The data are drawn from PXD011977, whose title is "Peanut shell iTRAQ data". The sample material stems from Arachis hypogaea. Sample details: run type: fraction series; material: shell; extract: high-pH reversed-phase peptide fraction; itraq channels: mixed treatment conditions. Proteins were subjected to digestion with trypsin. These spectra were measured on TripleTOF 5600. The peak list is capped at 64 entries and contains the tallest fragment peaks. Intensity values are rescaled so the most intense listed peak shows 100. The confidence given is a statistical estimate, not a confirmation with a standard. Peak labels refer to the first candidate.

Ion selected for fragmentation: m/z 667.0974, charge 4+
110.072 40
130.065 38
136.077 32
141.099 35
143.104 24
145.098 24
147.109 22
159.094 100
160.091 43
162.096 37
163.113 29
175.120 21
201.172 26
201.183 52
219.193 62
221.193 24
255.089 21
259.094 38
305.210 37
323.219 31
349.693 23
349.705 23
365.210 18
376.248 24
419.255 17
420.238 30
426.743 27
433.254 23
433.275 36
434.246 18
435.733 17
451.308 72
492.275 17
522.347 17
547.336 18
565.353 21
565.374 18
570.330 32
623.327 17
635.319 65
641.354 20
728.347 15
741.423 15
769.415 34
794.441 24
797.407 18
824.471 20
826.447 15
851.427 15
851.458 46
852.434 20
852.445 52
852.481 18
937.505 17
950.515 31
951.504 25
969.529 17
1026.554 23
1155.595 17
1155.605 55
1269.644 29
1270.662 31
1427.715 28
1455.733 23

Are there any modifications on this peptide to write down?
Yes, report an iTRAQ 8-plex tag on the N-terminus and an iTRAQ 8-plex tag on K21.

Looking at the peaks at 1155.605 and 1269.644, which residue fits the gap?
Gap 114.039: asparagine (N), residue mass 114.043.

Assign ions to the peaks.
y1 +K[iTRAQ8plex]: 451.308
y2 +N: 565.353
y5 +GGD: 794.441
y6 +G: 851.458
y7 +V: 950.515
b1 +[iTRAQ8plex]-A: 376.248
b2 +G: 433.275
b3 +H: 570.330
b4 +A: 641.354
b5++ +G: 349.693
b6 +A: 769.415
b7++ +T: 435.733
b8 +V: 969.529
b9 +G: 1026.554
b10 +E: 1155.605
b11 +N: 1269.644
b11++: 635.319
b12 +W: 1455.733
b7-H2O: 852.445
b7-H2O++: 426.743
a6: 741.423
immonium H: 110.072
immonium W: 159.094
whole tag: 305.210

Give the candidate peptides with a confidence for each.
[iTRAQ8plex]-AGHAGATVGENWFIVGGGDNK[iTRAQ8plex] - confident

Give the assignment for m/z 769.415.
The ion observed at m/z 769.415 is b6. It represents the first 6 residues (AGHAGA), charge 1+.

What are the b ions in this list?
b1, b2, b3, b4, b5, b6, b7, b8, b9, b10, b11 and b12.